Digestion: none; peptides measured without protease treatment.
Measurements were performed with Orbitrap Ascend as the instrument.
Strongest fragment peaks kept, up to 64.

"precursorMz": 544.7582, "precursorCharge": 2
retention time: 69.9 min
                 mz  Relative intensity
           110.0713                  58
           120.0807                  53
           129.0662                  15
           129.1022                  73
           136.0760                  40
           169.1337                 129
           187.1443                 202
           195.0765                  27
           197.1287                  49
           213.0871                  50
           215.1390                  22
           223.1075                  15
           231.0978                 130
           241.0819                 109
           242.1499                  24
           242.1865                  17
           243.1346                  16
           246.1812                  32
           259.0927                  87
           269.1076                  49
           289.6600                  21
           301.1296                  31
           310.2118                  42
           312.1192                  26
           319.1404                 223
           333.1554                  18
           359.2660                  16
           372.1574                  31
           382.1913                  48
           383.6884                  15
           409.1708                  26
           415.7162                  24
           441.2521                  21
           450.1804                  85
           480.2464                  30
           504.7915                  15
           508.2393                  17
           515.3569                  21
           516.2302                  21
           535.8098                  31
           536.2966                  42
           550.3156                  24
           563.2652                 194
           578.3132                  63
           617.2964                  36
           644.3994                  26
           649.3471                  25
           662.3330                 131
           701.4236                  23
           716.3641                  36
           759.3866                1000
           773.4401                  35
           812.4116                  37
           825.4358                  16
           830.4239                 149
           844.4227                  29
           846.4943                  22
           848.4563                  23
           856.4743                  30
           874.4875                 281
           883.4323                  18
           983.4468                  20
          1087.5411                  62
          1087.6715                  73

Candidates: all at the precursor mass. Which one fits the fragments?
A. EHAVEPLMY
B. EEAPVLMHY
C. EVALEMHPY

B fits best. Matched fragment ions of the b and y series: 0 for A, 8 for B and 0 for C.

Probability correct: 99%
Marked peaks: 759.3866 (y6), 319.1404 (y2), 563.2652 (y4), 830.4239 (y7), 662.3330 (y5), 231.0978 (a2), 169.1337 (int(PV-CO)), 241.0819 (b2-H2O), 259.0927 (b2), 450.1804 (y3), 578.3132 (int(PVLMH)), 110.0713 (imm H), 269.1076 (int(MH)), 197.1287 (int(PV)), 382.1913 (int(LMH)), 310.2118 (int(PVL)), 136.0760 (imm Y), 301.1296 (y2-H2O), 409.1708 (b4-H2O), 312.1192 (b3-H2O), 415.7162 (y7^2), 441.2521 (int(PVLM)), 508.2393 (b5-H2O)
Looks chimeric with: TLTEEGVIKV (2+, m/z 544.81): 215.1390 (b2), 246.1812 (y2), 359.2660 (y3), 515.3569 (y5), 644.3994 (y6), 773.4401 (y7), 874.4875 (y8)